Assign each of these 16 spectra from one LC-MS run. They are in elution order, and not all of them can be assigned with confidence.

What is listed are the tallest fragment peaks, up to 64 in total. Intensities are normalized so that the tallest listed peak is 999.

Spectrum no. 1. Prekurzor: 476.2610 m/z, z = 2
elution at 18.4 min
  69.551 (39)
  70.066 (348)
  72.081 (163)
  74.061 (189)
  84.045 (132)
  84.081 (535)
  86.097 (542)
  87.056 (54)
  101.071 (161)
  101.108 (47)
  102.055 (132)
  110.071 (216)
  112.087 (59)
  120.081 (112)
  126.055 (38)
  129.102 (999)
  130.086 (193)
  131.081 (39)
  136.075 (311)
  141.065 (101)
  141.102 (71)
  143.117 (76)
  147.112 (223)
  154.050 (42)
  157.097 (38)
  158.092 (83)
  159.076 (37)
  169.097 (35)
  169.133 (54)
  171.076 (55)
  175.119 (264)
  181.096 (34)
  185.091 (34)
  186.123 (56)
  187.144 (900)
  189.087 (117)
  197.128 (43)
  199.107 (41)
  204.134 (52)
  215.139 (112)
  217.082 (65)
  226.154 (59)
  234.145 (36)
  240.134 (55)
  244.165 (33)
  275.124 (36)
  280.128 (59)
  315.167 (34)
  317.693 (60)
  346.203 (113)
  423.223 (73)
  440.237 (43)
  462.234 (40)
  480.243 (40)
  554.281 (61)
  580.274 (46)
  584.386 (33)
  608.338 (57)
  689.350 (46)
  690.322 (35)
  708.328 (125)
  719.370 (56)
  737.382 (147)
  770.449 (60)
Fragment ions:
mz,ion
74.061,a1
84.045,Imm-E-H2O
84.081,Imm-K-NH3
86.097,Imm-L/I
101.108,Imm-K
102.055,Imm-E
120.081,Imm-F
129.102,y1-H2O
130.086,y1-NH3
147.112,y1
187.144,a2
197.128,b2-H2O
215.139,b2
315.167,y2-H2O
462.234,y3-H2O
480.243,y3
608.338,y4
719.370,y5-H2O
737.382,y5
Possible sequences:
- TIEKFE[+57.0215]K: 65%
- something else: 35%

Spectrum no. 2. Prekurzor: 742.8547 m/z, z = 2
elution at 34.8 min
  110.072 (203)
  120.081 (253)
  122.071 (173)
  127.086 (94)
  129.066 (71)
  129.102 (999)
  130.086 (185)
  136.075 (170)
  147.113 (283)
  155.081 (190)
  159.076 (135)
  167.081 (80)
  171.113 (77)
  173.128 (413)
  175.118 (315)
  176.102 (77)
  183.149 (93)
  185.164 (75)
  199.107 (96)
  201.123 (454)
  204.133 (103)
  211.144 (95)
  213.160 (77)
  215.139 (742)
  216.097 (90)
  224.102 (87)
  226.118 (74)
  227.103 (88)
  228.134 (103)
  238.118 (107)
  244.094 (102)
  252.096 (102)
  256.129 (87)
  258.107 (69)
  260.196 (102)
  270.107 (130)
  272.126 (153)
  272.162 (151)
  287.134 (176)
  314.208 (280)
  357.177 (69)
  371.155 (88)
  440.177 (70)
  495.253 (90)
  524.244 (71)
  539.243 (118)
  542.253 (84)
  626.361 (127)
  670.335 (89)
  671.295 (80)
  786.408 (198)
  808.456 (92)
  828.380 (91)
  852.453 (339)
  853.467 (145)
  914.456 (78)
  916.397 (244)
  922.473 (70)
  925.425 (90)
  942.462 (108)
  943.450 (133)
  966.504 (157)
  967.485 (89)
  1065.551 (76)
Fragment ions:
mz,ion
159.076,b2
215.139,y2
270.107,b3-NH3
272.162,y3
287.134,b3
524.244,b6-H2O
542.253,b6
828.380,y9-NH3
925.425,y10-NH3
942.462,y10
Possible sequences:
- TGQPSAPGDTSVNGPV at M+1: 75%
- something else: 25%

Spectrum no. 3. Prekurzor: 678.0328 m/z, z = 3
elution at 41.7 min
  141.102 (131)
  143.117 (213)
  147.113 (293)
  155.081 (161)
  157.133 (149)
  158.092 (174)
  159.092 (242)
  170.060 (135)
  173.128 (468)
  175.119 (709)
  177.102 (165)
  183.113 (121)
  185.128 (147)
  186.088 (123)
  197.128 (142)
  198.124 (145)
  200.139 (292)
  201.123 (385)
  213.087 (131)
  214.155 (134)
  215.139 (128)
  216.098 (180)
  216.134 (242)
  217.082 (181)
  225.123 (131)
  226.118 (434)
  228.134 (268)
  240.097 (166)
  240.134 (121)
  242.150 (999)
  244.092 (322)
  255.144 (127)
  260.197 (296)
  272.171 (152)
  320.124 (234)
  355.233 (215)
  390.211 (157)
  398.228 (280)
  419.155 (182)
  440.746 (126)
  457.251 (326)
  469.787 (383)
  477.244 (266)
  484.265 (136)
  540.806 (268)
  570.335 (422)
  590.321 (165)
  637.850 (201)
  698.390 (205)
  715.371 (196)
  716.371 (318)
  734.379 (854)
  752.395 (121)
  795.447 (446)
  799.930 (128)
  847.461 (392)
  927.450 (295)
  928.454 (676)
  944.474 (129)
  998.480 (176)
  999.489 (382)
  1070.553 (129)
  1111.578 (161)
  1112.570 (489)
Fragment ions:
mz,ion
147.113,y1
260.197,y2
440.746,y8 2+
484.265,y9 2+
540.806,y10 2+
715.371,y13 2+
Possible sequences:
- VIPGFSDFSLSHTLGDPIK at M+2: 55%
- something else: 45%

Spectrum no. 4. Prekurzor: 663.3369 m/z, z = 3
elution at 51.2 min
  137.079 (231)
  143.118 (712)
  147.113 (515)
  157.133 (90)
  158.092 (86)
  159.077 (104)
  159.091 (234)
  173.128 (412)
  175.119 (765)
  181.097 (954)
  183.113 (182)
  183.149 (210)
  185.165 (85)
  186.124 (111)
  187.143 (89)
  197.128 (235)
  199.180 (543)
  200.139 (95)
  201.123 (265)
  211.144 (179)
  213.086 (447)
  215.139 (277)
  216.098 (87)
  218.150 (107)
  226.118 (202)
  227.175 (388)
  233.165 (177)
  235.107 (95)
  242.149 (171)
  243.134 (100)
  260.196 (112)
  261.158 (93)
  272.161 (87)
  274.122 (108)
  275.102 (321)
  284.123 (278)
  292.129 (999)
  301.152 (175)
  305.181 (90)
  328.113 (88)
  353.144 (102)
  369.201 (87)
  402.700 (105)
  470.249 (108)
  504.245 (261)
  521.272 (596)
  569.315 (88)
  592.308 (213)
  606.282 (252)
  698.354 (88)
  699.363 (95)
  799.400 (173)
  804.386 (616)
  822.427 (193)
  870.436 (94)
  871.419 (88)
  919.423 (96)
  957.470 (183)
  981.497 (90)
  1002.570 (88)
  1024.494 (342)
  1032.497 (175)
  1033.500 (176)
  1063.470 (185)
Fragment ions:
mz,ion
158.092,y1-NH3
175.119,y1
199.180,a2
227.175,b2
369.201,y3
470.249,y4
569.315,y5
698.354,y6
699.363,y6 isotope
799.400,y7
870.436,y8
957.470,y9
Possible sequences:
- ILLTC[+57.0215]SLNDSATEVTGHR at M+1: 98%

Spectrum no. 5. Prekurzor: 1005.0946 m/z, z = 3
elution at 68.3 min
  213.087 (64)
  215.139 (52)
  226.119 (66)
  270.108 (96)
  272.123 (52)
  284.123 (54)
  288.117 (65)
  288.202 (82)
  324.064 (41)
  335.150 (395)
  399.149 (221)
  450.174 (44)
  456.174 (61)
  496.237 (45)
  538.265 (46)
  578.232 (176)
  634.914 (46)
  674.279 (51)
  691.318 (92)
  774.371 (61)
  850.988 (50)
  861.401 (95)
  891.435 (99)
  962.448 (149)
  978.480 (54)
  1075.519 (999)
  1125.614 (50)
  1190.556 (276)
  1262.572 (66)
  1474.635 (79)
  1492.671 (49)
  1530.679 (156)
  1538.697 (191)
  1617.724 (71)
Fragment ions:
mz,ion
213.087,internal PD
270.108,internal GPD
272.123,internal PSS
284.123,internal PDA
335.150,y2
399.149,internal PDAD
450.174,y3
538.265,y9 2+
578.232,y4
674.279,b7-NH3
691.318,b7
891.435,y7
978.480,y8
1075.519,y9
1190.556,y10
1530.679,y14
1617.724,y15
Possible sequences:
- FPGTSSNTNC[+57.0215]QNSSGPDADPSSLLQDC[+57.0215]R at M+1: 75%
- FPGTSSN[+0.9840]TNC[+57.0215]QNSSGPDADPSSLLQDC[+57.0215]R: 5%
- something else: 20%
The 1 Da shift has two readings: isotope or deamidation.

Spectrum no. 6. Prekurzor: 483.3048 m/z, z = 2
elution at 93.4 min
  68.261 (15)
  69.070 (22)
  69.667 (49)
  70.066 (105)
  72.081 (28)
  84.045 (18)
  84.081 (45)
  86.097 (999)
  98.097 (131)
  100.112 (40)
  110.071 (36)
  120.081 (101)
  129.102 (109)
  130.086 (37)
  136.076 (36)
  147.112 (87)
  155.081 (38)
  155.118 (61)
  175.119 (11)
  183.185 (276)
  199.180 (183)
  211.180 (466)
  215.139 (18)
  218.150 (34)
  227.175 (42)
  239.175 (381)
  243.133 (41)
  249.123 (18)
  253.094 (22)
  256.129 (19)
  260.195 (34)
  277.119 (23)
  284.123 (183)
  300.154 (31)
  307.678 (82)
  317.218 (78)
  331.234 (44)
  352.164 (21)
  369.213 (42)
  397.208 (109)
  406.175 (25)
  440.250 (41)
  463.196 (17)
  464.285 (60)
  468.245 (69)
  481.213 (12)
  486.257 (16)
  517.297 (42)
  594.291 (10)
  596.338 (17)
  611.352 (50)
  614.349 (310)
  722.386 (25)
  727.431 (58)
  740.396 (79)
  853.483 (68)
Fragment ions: none made
Possible sequences: no reliable match

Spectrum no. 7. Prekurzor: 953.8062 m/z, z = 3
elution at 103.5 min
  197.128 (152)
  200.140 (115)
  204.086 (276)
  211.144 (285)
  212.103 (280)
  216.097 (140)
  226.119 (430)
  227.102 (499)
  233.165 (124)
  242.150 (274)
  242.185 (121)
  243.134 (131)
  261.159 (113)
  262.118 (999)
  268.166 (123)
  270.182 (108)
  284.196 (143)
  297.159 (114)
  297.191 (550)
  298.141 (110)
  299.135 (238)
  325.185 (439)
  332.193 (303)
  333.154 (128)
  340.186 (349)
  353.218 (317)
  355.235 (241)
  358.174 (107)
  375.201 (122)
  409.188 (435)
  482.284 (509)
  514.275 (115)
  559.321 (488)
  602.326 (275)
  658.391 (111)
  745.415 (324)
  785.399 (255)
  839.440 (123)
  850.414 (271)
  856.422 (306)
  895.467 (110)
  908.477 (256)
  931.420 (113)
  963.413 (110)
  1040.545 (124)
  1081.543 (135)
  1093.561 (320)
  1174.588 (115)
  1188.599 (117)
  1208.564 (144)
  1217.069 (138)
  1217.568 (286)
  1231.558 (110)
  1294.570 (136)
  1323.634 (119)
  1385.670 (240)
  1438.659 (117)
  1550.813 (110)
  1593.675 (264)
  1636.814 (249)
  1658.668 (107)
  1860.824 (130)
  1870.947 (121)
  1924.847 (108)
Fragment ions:
mz,ion
332.193,y3
559.321,y6
658.391,y7
745.415,y8
850.414,b7
908.477,y9
1093.561,y11
1174.588,b10
1385.670,y13
Possible sequences:
- AVKDYIC[+57.0215]PNIWLEYGQYSVGGIGQK at M+1: 80%
- AVKDYIC[+57.0215]PN[+0.9840]IWLEYGQYSVGGIGQK: 5%
The 1 Da shift has two readings: isotope or deamidation.

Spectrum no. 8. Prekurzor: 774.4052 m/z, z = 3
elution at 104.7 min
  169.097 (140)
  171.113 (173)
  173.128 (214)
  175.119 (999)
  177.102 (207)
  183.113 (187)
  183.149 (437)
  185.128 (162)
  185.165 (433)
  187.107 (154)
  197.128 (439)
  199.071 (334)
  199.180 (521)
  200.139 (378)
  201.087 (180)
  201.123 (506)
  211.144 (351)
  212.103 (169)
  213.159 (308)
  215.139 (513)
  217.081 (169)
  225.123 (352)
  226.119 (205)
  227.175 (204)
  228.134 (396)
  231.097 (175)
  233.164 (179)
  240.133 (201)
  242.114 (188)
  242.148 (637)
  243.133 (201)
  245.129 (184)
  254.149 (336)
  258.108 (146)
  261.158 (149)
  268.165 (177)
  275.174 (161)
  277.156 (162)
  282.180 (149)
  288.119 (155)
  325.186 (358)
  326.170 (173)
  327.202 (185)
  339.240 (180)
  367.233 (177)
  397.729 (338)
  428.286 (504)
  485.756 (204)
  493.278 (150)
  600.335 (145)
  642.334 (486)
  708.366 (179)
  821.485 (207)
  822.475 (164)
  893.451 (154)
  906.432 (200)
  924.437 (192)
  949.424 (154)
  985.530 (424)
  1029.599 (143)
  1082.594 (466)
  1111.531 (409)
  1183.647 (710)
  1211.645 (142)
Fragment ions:
mz,ion
175.119,y1
708.366,b6
821.485,y7
893.451,b17 2+
906.432,b8-H2O
924.437,b8
1082.594,y10
1211.645,y11
Possible sequences:
- HQVTLEESLAEGGFSTVFLVR at M+2: 90%

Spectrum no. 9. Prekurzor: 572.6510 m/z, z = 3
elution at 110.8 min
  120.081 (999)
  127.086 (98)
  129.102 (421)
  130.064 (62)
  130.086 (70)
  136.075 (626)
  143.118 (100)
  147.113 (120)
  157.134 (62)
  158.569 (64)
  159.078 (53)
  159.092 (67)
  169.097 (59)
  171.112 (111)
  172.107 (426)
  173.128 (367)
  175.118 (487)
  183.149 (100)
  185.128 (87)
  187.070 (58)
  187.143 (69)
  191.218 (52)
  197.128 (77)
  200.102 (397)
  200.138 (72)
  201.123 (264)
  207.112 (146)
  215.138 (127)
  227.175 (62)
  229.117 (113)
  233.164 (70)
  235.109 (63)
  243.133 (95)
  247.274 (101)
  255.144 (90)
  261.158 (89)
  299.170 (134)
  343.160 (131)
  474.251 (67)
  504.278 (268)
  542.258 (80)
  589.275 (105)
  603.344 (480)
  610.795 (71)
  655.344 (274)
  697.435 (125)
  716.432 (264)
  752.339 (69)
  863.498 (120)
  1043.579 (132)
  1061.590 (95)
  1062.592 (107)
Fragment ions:
mz,ion
120.081,Imm-F
143.118,internal AV-CO
171.112,internal AV
172.107,a2
173.128,internal LS-CO
175.118,y1
200.102,b2
201.123,internal LS
215.138,internal EL-CO
229.117,internal VE
233.164,internal FL-CO
243.133,internal EL
261.158,internal FL
299.170,b3
343.160,internal VEN
504.278,y4
542.258,b5
603.344,y5
655.344,b6
716.432,y6
863.498,y7
1043.579,y9-H2O
1061.590,y9
1062.592,y9 isotope
Possible sequences:
- [+57.0215]-AAVENLPTFLVELSR: 70%
- something else: 30%

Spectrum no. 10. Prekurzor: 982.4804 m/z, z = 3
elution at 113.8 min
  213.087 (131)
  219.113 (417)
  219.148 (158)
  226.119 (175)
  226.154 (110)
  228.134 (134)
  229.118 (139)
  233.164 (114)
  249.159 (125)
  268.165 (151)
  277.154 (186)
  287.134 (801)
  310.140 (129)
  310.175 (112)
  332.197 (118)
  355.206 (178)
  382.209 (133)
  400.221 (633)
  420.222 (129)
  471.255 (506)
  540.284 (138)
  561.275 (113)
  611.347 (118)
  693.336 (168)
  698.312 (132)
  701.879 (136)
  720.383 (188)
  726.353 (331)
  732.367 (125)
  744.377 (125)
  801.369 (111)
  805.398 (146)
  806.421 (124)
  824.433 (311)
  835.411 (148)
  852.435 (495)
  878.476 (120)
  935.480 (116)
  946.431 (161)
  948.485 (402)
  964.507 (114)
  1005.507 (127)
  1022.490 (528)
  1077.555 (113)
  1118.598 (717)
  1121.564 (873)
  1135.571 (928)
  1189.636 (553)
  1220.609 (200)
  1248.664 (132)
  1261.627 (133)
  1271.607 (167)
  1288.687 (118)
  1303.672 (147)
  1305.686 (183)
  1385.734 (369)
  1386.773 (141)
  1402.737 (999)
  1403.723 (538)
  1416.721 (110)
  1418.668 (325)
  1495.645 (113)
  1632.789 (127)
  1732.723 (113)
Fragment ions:
mz,ion
228.134,internal VAG
268.165,internal PVA
287.134,b2
382.209,b3-H2O
400.221,b3
471.255,b4
540.284,b5-H2O
720.383,y6
726.353,b6-H2O
744.377,b6
835.411,y7
946.431,b8
948.485,y8
1118.598,y10
1189.636,y11
1288.687,y12
1385.734,y13
Possible sequences:
- [+57.0215]-TQLASWSDPTEETGPVAGILDTETLEK: 40%
- something else: 60%

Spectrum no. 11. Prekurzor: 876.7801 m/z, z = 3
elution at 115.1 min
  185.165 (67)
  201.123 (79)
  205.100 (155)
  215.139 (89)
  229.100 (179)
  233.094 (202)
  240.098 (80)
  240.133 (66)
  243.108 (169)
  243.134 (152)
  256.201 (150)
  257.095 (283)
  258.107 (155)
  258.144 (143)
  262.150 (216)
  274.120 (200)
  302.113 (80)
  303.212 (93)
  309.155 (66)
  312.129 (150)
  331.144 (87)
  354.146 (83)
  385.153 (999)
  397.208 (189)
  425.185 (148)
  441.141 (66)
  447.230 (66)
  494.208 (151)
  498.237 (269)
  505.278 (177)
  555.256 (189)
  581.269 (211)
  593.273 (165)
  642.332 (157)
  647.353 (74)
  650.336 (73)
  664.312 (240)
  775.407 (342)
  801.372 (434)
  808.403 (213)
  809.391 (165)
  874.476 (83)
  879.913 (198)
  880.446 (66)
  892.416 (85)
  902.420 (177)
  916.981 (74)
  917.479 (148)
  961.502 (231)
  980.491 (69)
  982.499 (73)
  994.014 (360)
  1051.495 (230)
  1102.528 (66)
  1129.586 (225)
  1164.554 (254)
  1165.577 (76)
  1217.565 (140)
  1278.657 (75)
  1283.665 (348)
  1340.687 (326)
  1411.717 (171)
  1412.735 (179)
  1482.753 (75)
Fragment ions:
mz,ion
229.100,a2
240.133,internal LGS-H2O
257.095,b2
258.144,internal LGS
309.155,internal PGPG
385.153,b3
447.230,y5
498.237,b4
505.278,internal PGPGPV
555.256,b5
642.332,y15 2+
775.407,y9
874.476,y10
916.981,y22 2+
917.479,y22 2+ isotope
961.502,y11
994.014,y24 2+
1129.586,y13
1283.665,y15
1340.687,y16
1411.717,y17
1482.753,y18
Possible sequences:
- C[+39.9949]LQLGSPGPGPVAAGPGPASVSGLAAGSGR: 75%
- something else: 25%

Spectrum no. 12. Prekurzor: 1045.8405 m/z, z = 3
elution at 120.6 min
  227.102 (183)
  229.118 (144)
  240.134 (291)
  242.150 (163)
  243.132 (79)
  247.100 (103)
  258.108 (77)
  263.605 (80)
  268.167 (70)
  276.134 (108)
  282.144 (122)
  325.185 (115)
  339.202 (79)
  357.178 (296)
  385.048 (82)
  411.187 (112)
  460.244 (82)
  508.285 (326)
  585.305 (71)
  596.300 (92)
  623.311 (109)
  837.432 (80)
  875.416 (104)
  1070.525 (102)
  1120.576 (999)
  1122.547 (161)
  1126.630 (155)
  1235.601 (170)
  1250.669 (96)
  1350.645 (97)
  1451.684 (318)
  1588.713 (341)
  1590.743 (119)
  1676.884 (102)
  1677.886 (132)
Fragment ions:
mz,ion
229.118,b2
242.150,internal LQ
243.132,internal EI
357.178,b3
508.285,y4
596.300,b5-H2O
623.311,y5
1120.576,y9
1122.547,y19 2+
1235.601,y10
1350.645,y11
1451.684,y12
1588.713,y13
Possible sequences:
- DLQKEIYDDLQALHTDDPLTWDYVAR at M+2: 85%
- something else: 15%

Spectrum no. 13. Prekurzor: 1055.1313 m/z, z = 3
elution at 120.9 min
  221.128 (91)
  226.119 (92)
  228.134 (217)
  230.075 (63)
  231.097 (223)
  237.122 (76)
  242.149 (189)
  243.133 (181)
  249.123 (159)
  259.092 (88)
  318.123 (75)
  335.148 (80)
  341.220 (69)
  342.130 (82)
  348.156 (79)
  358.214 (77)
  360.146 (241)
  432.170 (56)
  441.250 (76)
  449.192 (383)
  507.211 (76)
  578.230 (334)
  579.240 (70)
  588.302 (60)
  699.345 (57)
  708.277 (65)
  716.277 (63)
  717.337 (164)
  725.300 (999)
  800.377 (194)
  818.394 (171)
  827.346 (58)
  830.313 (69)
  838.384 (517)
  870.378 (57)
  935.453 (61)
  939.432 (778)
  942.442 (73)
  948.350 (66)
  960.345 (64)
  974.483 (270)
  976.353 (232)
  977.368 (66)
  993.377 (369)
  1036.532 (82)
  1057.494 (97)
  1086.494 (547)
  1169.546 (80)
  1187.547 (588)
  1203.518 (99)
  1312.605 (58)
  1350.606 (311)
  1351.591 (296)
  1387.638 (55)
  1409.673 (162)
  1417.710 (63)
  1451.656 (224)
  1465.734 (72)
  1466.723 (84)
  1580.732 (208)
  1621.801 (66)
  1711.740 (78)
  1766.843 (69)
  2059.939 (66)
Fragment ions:
mz,ion
221.128,internal FT-CO
230.075,internal ND
231.097,internal TE
243.133,b2
249.123,internal FT
259.092,internal EE
318.123,y2-NH3
335.148,y2
358.214,internal PIF
432.170,y3-NH3
449.192,y3
507.211,internal FTEE
578.230,y4
588.302,internal PIFTE
708.277,y5-NH3
716.277,b6
717.337,y11-H2O 2+
725.300,y5
830.313,b7
838.384,y6
939.432,y7
976.353,b8-NH3
993.377,b8
1086.494,y8
1169.546,y9-H2O
1187.547,y9
1203.518,b10
Possible sequences:
- IEDENDNYPIFTEETYTFTIFENC[+57.0215]R at M+3: 99%

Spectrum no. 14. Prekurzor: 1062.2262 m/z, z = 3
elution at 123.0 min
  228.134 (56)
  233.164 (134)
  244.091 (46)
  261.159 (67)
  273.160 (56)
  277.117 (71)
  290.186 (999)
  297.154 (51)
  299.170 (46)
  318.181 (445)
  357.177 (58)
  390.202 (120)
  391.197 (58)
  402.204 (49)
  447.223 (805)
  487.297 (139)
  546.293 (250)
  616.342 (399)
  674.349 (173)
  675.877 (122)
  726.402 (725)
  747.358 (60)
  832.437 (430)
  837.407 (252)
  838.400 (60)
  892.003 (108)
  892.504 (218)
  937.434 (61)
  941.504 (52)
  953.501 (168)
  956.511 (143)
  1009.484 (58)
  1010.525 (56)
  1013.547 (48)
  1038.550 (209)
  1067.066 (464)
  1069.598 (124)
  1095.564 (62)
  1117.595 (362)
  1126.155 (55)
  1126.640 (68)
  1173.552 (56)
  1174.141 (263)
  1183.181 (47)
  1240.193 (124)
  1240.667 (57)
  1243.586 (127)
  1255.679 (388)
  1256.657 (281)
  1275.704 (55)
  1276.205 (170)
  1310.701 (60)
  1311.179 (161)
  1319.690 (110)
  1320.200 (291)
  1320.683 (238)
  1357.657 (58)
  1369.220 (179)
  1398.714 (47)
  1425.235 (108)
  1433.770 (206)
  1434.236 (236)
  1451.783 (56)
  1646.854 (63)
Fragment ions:
mz,ion
391.197,b4
892.003,y15 2+
892.504,y15 2+ isotope
956.511,y16 2+
1069.598,y18 2+
1126.155,y19 2+
1183.181,y20 2+
1240.667,y21 2+
1276.205,y22 2+
Possible sequences:
- GVSFDQAN[+0.9840]NLLIEPARIEEEELTLTILR: 35%
- GVSFDQ[+0.9840]ANNLLIEPARIEEEELTLTILR: 15%
- GVSFDQANNLLIEPARIEEEELTLTILR at M+1: 10%
- GVSFDQANN[+0.9840]LLIEPARIEEEELTLTILR: 10%
- something else: 30%

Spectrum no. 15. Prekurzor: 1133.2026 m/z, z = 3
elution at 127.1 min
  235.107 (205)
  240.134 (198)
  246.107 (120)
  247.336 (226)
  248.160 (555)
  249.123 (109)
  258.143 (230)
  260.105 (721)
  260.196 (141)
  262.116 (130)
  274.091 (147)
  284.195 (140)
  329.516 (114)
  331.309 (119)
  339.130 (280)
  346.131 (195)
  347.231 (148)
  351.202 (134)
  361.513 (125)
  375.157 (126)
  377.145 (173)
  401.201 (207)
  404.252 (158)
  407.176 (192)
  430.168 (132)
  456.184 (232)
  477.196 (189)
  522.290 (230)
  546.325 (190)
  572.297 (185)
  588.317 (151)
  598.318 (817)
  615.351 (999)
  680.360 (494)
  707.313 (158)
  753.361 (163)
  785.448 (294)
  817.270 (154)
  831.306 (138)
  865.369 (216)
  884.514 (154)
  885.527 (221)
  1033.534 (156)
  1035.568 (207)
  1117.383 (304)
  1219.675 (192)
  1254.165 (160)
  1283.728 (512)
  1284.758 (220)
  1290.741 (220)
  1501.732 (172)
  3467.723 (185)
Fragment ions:
mz,ion
258.143,y2-H2O
260.105,b2
401.201,internal ELSA
407.176,b3
477.196,internal PSEY
522.290,y4
680.360,y6
1035.568,y9
1290.741,y12
Possible sequences:
- C[+57.0215]VFSFESN[+0.9840]C[+57.0215]QEKPSEYIAAILELSAFVEK at M+1: 60%
- C[+57.0215]VFSFESNC[+57.0215]Q[+0.9840]EKPSEYIAAILELSAFVEK at M+1: 15%
- C[+57.0215]VFSFESNC[+57.0215]QEKPSEYIAAILELSAFVEK at M+2: 10%
The 1 Da shift has two readings: isotope or deamidation.

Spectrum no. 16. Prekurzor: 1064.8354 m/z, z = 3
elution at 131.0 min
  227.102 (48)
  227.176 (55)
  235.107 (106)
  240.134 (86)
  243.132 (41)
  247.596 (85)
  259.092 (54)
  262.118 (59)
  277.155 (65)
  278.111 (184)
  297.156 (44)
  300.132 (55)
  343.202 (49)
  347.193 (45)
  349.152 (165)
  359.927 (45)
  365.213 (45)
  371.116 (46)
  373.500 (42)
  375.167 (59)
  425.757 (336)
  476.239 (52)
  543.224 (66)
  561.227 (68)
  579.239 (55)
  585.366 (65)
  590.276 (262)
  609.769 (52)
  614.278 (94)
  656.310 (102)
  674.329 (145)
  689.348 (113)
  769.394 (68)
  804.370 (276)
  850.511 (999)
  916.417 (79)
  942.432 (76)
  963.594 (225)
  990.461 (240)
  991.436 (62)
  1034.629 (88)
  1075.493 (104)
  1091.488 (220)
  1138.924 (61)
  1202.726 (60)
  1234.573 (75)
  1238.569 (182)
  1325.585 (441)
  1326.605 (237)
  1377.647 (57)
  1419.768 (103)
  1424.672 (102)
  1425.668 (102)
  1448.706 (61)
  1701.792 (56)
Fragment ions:
mz,ion
347.193,y3
349.152,internal SFN
476.239,y4
561.227,b5-H2O
579.239,b5
590.276,y5
689.348,y6
804.370,y7
990.461,y8
1091.488,y9
1234.573,b11
1238.569,y10
1325.585,y11
1424.672,y12
1425.668,y12 isotope
Possible sequences:
- ESFNTIGNIEEIAYNAVSFTWDVNEEAK at M+2: 85%
- something else: 15%

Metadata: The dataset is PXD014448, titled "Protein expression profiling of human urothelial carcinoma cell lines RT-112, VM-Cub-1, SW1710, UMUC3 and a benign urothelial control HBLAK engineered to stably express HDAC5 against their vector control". The sample was sourced from Homo sapiens. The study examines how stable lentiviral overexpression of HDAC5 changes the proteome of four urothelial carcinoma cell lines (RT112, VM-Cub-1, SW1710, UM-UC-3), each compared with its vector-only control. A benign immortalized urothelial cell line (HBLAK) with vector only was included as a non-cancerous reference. Sample conditions: strain: VM-CUB-1; material: cultured cells; genotype: empty vector control; health: urothelial carcinoma; medium: DMEM GlutaMAX with 10% fetal calf serum. Cleavage enzyme: trypsin. Data were collected with HCD fragmentation on Q Exactive.